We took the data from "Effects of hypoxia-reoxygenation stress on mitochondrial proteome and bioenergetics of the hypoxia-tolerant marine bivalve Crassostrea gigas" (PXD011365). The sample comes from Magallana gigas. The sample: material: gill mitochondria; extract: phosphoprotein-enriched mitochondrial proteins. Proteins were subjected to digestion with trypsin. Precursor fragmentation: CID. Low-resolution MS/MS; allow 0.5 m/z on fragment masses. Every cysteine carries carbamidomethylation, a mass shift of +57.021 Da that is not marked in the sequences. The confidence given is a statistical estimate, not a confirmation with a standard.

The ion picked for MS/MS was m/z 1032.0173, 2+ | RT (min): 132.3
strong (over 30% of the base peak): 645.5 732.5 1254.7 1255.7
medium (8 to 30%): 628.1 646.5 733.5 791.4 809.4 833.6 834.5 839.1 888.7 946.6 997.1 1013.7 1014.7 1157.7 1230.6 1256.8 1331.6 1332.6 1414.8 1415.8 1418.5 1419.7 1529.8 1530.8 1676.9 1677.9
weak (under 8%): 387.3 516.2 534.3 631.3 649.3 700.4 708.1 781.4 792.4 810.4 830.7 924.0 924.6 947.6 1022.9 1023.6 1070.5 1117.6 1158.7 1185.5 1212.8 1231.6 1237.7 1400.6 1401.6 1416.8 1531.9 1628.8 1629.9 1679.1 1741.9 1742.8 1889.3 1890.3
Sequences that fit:
1. SEAVFDCPPNLTSPILFR - very strong, 99%
PTMs: only the fixed ones
Molecular formula: C93H143N23O28S
Intensity explained: 85%
Bonds covered: 13 of 17
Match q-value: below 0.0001
Measured neutral mass: 2062.020 Da
Ion assignments:
b(4)	387.3
b(5)-H2O	516.2
b(5)	534.3
y(11)++	628.1
b(6)-H2O	631.3
y(5)	645.5
y(5) 13C	646.5
b(6)	649.3
y(12)++	708.1
y(6)	732.5
y(6) 13C	733.5
a(7)	781.4
b(7)-H2O	791.4
b(7)-H2O 13C	792.4
b(7)	809.4
b(7) 13C	810.4
y(7)	833.6
y(7) 13C	834.5
y(14)++	839.1
y(15)++	888.7
y(16)++	924.0
y(8)	946.6
y(8) 13C	947.6
b(10)	1117.6
y(10)	1157.7
y(10) 13C	1158.7
b(11)	1230.6
b(11) 13C	1231.6
y(11)-NH3	1237.7
y(11)	1254.7
y(11) 13C	1255.7
b(12)	1331.6
b(12) 13C	1332.6
b(13)-H2O	1400.6
y(12)	1414.8
y(12) 13C	1415.8
b(13)	1418.5
b(13) 13C	1419.7
y(13)	1529.8
y(13) 13C	1530.8
b(15)	1628.8
b(15) 13C	1629.9
y(14)	1676.9
y(14) 13C	1677.9
b(16)	1741.9
b(16) 13C	1742.8